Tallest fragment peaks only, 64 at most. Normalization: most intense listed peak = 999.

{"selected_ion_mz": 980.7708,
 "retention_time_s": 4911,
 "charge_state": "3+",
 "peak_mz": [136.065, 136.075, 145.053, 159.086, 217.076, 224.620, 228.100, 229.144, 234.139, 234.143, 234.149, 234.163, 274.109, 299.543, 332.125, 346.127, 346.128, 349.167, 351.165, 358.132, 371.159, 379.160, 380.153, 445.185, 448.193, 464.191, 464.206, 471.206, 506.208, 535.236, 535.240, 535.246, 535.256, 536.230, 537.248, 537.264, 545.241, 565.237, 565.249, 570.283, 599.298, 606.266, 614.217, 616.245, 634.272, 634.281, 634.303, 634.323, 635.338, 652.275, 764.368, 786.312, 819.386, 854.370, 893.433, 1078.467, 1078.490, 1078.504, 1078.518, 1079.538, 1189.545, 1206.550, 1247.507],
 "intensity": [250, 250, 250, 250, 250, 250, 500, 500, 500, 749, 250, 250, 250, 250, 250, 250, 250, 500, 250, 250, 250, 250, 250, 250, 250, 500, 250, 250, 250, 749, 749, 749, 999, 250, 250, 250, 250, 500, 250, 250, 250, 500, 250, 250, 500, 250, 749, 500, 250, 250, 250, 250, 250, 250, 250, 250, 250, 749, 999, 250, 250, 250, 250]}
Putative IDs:
#1 SGAYWSWSSTTGSFDNQVSEEVADDSK, probability 90%
Molecular formula: C126H178N32O50
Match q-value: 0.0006
Source protein: Protochlorophyllide reductase, chloroplastic (PORA, Q39617)
Protein positions: 355-381
Precursor neutral mass: 2939.291 Da
Fragment ions: 234.143 y2, 349.167 y3, 464.206 y4, 535.236 y5, 634.303 y6, 1078.490 y10, 1206.550 y11, 379.160 b4, 565.237 b5, 652.275 b6, 1189.545 y11-NH3, 634.272 b6-H2O, 351.165 a4, 537.248 a5, 346.127 internal SEE, 136.075 imm(Y)

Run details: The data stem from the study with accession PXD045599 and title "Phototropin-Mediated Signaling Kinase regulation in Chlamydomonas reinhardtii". Sampled organism(s): Chlamydomonas reinhardtii. The proteins underwent trypsin digestion. Recorded on TripleTOF 5600.